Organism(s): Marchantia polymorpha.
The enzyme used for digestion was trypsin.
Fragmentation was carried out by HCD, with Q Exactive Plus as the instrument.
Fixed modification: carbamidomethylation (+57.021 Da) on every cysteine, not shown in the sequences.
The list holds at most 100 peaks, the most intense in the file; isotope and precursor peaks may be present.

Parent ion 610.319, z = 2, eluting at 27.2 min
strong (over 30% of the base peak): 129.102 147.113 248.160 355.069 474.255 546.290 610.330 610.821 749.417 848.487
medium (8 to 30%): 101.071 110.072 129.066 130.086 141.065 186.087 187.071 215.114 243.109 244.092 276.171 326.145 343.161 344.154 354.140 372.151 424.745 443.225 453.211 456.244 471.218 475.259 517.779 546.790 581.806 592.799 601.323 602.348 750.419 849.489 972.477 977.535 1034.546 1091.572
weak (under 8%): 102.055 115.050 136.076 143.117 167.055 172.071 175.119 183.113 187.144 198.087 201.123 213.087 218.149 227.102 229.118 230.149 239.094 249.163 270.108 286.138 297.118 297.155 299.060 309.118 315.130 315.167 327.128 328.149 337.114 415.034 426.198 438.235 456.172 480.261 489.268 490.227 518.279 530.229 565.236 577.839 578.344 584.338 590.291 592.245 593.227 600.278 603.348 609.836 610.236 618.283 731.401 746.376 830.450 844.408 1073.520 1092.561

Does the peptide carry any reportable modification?
None.

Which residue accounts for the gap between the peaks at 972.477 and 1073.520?
The spacing comes out at 101.043. That corresponds to threonine (T), residue mass 101.048.

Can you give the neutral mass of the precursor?
Applying (m/z − 1.00728) × 2 yields 1218.623 Da.

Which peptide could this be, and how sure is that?
GAGGEVFKPETK
Estimated confidence: high, 99%

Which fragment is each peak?
m/z 474.26: y4
m/z 248.16: y2
m/z 749.42: y6
m/z 546.29: y10++
m/z 129.10: y1-H2O
m/z 848.49: y7
m/z 147.11: y1
m/z 602.35: y5
m/z 244.09: internal GGE
m/z 129.07: b2
m/z 101.07: a2
m/z 372.15: b5
m/z 1091.57: y10
m/z 546.79: y10++ isotope
m/z 130.09: y1-NH3
m/z 354.14: b5-H2O
m/z 581.81: y11++
m/z 517.78: y9++
m/z 972.48: b10
m/z 276.17: internal FK
m/z 243.11: b4
m/z 471.22: b6
m/z 750.42: y6 isotope
m/z 977.54: y8
m/z 443.23: a6
m/z 475.26: y4 isotope
m/z 215.11: a4
m/z 186.09: b3
m/z 343.16: internal GGEV
m/z 453.21: b6-H2O
m/z 1034.55: y9
m/z 344.15: a5
m/z 424.75: y7++
m/z 187.07: internal GE
m/z 849.49: y7 isotope
m/z 456.24: y4-H2O
m/z 115.05: internal GG
m/z 230.15: y2-H2O
m/z 618.28: b7
m/z 480.26: y8-H2O++
m/z 731.40: y6-H2O
m/z 102.06: imm(E)
m/z 328.15: internal PET
m/z 1073.52: b11
m/z 590.29: a7
m/z 489.27: y8++
m/z 518.28: y9++ isotope
m/z 603.35: y5 isotope
m/z 584.34: y5-H2O
m/z 229.12: internal EV
m/z 315.13: internal AGGE
m/z 201.12: internal EV-CO
m/z 600.28: b7-H2O
m/z 227.10: internal PE
m/z 286.14: internal GEV
m/z 249.16: y2 isotope
m/z 746.38: b8